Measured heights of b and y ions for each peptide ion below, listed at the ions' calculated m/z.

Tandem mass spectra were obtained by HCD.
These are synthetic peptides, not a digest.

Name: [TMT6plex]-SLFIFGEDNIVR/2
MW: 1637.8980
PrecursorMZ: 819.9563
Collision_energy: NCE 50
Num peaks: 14
175.1190 679 y1
274.1874 100 y2
317.2022 999 b1
387.2714 50 y3
430.2863 749 b2
501.3144 270 y4
577.3547 819 b3
616.3413 40 y5
690.4388 260 b4
802.4053 20 y7
837.5072 50 b5
894.5287 30 b6
949.4738 10 y8
1138.5981 20 b8

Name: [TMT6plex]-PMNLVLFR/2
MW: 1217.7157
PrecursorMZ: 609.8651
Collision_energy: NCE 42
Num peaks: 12
175.1190 999 y1
322.1874 150 y2
435.2714 110 y3
458.2635 180 b2
534.3398 90 y4
572.3064 819 b3
647.4239 80 y5
685.3904 719 b4
761.4669 70 y6
784.4589 390 b5
892.5073 60 y7
897.5429 90 b6

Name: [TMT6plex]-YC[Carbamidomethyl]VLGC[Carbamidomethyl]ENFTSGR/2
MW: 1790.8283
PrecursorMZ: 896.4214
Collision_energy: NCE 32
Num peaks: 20
175.1190 430 y1
232.1404 110 y2
319.1725 160 y3
393.2336 969 b1
420.2201 210 y4
553.2642 999 b2
567.2885 220 y5
652.3326 959 b3
681.3315 639 y6
765.4167 959 b4
822.4381 480 b5
970.4047 140 y8
982.4688 260 b6
1027.4261 959 y9
1111.5114 500 b7
1140.5103 869 y10
1225.5543 390 b8
1239.5786 430 y11
1372.6227 210 b9
1399.6093 919 y12

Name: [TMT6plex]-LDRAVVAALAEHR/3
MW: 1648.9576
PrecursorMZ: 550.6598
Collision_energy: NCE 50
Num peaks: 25
175.1190 999 y1
307.6948 250 b3++
312.1779 509 y2
343.2133 50 b4++
343.2543 160 b1
392.7476 90 b5++
441.2205 40 y3
442.2818 130 b6++
458.2812 260 b2
477.8003 260 b7++
512.2576 100 y4
513.3189 260 b8++
569.8609 90 b9++
596.8491 20 y11++
605.3795 20 b10++
614.3823 20 b3
625.3416 40 y5
685.4194 10 b4
696.3787 50 y6
784.4879 20 b5
883.5563 20 b6
954.5934 40 b7
965.5527 20 y9
1025.6305 70 b8
1036.5898 20 y10

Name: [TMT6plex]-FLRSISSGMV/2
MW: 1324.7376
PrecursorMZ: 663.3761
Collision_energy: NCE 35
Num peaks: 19
118.0863 195 y1
249.1267 366 y2
306.1482 49 y3
377.2386 292 b1
423.7736 97 b5++
467.2896 146 b6++
480.2122 24 y5
490.3227 146 b2
510.8056 171 b7++
539.3163 999 b8++
604.8366 853 b9++
646.4238 24 b3
733.4558 49 b4
836.4294 73 y8
846.5399 49 b5
933.5719 49 b6
949.5135 195 y9
1077.6254 341 b8
1208.6659 97 b9

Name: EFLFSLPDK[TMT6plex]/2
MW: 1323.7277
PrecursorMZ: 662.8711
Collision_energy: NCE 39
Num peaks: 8
277.1183 370 b2
376.2757 500 y1
390.2024 80 b3
491.3027 60 y2
588.3555 999 y3
701.4395 100 y4
788.4716 140 y5
935.5400 60 y6

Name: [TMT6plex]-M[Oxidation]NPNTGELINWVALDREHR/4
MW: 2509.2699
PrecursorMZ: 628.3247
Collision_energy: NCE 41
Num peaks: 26
175.1190 739 y1
299.1644 200 y4++
312.1779 549 y2
356.6779 20 y5++
377.2056 310 b1
441.2205 120 y3
448.7385 80 y7++
491.2485 999 b2
498.2727 150 y8++
588.3013 60 b3
591.3123 210 y9++
597.3216 200 y4
648.3338 460 y10++
702.3442 140 b4
704.8759 330 y11++
761.4178 210 y12++
779.3934 30 b18+++
803.3919 20 b5
825.4326 20 y6
825.9391 70 y13++
854.4499 180 y14++
860.4134 20 b6
896.4697 80 y7
904.9738 60 y15++
961.9952 20 y16++
989.4559 60 b7

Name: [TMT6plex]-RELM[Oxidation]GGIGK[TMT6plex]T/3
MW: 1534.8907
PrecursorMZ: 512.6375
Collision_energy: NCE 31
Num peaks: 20
120.0655 31 y1
193.6393 31 b1++
258.1606 123 b2++
314.7026 31 b3++
324.2181 31 y4++
386.2713 15 b1
388.2203 77 b4++
416.7310 31 b5++
445.2418 92 b6++
477.3234 123 y2
501.7838 77 b7++
515.3139 15 b2
530.2946 31 b8++
534.3448 999 y3
628.3979 31 b3
647.4290 123 y4
704.4504 92 y5
761.4719 184 y6
1002.5604 15 b7
1021.5913 15 y8

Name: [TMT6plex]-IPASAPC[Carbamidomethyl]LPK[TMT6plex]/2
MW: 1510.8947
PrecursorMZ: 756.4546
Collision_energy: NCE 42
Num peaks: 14
343.2543 549 b1
376.2757 170 y1
422.2516 20 y5++
440.3070 30 b2
473.3285 999 y2
511.3441 50 b3
586.4125 110 y3
598.3762 110 b4
746.4432 40 y4
843.4960 220 y5
914.5331 20 y6
926.4967 20 b7
1001.5651 10 y7
1169.6550 50 y9

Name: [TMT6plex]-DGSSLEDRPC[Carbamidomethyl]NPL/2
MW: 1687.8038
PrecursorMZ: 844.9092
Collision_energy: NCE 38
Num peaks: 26
229.1547 689 y2
343.1976 100 y3
345.1971 759 b1
402.2186 160 b2
489.2506 260 b3
503.2282 20 y4
545.2723 360 b8++
576.2827 430 b4
600.2810 200 y5
644.3035 30 y11++
673.8140 100 b10++
689.3668 440 b5
730.8355 370 b11++
756.3821 999 y6
779.3619 150 b12++
818.4093 509 b6
871.4091 450 y7
933.4363 789 b7
1000.4517 120 y8
1089.5374 60 b8
1113.5358 80 y9
1200.5677 110 y10
1287.5997 80 y11
1344.6212 659 y12
1346.6208 40 b10
1460.6637 100 b11

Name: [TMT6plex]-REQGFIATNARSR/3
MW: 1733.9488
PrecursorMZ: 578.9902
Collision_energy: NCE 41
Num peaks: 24
175.1190 999 y1
245.1482 154 y4++
258.1606 230 b2++
262.1510 384 y2
302.1697 154 y5++
350.7006 384 b4++
352.6935 230 y6++
386.2713 230 b1
388.2121 230 y7++
424.2348 922 b5++
480.7769 538 b6++
489.2892 154 y4
516.2954 615 b7++
566.8193 154 b8++
603.3322 230 y5
610.8284 230 y11++
623.8407 461 b9++
675.3497 230 y12++
700.3940 154 b4
704.3798 384 y6
737.4099 154 b11++
775.4169 384 y7
780.9258 615 b12++
847.4623 461 b5

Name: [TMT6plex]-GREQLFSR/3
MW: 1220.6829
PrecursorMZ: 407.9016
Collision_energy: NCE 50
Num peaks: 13
175.1190 999 y1
222.1500 180 b2++
262.1510 390 y2
286.6713 180 b3++
287.1917 390 b1
350.7006 140 b4++
409.2194 340 y3
443.2928 20 b2
522.3035 100 y4
572.3354 270 b3
650.3621 50 y5
700.3940 20 b4
779.4046 40 y6